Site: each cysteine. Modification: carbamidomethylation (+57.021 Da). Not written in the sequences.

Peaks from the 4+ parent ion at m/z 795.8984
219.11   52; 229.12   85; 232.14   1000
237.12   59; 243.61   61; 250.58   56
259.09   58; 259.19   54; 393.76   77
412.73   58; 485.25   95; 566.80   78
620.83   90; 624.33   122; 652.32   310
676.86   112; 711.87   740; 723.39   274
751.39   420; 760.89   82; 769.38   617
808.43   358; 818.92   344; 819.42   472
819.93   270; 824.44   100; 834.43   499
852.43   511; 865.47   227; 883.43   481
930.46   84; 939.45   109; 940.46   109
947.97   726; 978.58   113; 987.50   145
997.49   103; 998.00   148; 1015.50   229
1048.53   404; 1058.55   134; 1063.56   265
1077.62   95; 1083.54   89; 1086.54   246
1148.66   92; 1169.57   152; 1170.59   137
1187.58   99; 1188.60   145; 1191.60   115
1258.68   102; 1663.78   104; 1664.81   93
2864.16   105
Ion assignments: y2+ (232.14) | y7+ (808.43) | y13++ (711.87) | y14++ (769.38) | y15++ (818.92) | y16++ (883.43) | y17++ (947.97) | y18++ (997.49) | y20++ (1083.54) | b6+ (652.32) | b7+ (751.39) | b8+ (852.43) | b9+ (1015.50) | b10+ (1086.54) | b11+ (1187.58) | y10-NH3++ (566.80) | y17-NH3++ (939.45) | b8-H2O+ (834.43) | b11-H2O+ (1169.57) | a6+ (624.33) | a7+ (723.39) | a8+ (824.44) | a9+ (987.50) | a10+ (1058.55) | int. VE (229.12) | int. EE (259.09) | y15++ isotope (819.42) | y18++ isotope (998.00)
Top candidate: SRGFGFVTYATVEEVDAAMNARPHKVDGR
Match probability: 90%
Calculated monoisotopic mass: 3179.5571 Da; Precursor error: +2.3 ppm; Explained intensity: 73%; Backbone bonds with an ion: 13 of 28; Precursor neutral mass: 3179.564 Da; Residues whose order the peaks leave open: S1-F6, A17-R22, P23-D27, G28-R29

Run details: The sample derives from Homo sapiens. Recorded for this sample: material: cultured colon cancer cells; method: Q Exactive LC-MS/MS. The protease used was trypsin. Fragmented by HCD.